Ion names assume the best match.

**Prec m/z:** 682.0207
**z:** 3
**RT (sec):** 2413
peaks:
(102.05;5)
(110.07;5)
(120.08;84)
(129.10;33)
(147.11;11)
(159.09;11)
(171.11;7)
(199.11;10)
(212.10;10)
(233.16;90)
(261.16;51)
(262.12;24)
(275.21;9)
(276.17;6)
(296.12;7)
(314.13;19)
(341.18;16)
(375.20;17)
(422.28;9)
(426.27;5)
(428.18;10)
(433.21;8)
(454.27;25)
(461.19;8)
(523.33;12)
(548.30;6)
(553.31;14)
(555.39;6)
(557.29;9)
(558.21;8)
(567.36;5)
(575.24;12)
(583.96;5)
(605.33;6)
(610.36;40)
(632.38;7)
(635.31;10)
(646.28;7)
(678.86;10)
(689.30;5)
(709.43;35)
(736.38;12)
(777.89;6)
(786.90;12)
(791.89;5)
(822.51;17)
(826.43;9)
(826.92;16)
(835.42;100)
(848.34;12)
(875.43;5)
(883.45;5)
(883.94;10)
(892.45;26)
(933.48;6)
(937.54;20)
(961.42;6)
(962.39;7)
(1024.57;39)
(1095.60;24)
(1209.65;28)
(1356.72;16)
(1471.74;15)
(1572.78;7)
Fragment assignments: 120.08 imm F | 129.10 y1-H2O | 147.11 y1 | 171.11 internal-PT-CO | 199.11 internal-PT | 212.10 internal-NP | 233.16 a2 | 261.16 b2 | 262.12 internal-FN | 275.21 y2 | 276.17 internal-FK | 296.12 internal-PTD-H2O | 314.13 internal-PTD | 375.20 b3 | 422.28 y3 | 428.18 internal-NPTD | 523.33 y4 | 557.29 y15³⁺ | 575.24 internal-PTDFN | 605.33 y11²⁺ | 610.36 y5 | 646.28 internal-PTDFNA | 678.86 y12²⁺ | 709.43 y6 | 736.38 y13²⁺ | 777.89 y14-H2O²⁺ | 786.90 y14²⁺ | 822.51 y7 | 826.43 y15-H2O²⁺ | 826.92 y15-NH3²⁺ | 835.42 y15²⁺ | 883.45 y16-H2O²⁺ | 883.94 y16-NH3²⁺ | 892.45 y16²⁺ | 937.54 y8 | 1024.57 y9 | 1095.60 y10 | 1209.65 y11 | 1356.72 y12 | 1471.74 y13
Possible identities:
  IFNPTDFNASDIVSTFKK 99%
Modified residues: none | Molecular formula: C94H142N22O29 | Calculated mass: 2043.0313 Da | Mass error: +4.4 ppm | Explained intensity: 82% | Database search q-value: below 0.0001 | Species: Akkermansia muciniphila | Neutral mass: 2043.040 Da | Residues whose order the peaks leave open: I1-F2

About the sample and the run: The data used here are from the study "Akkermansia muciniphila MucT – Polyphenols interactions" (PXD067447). Organism of origin: Akkermansia muciniphila ATCC BAA-835. Conditions of this sample: strain: MucT (ATCC BAA-835); material: cells; medium: basal medium; treatment: vehicle control; time: 12 h. Cleavage enzyme: trypsin. Mass spectrometer: Orbitrap Exploris 480. Fragmentation method: HCD.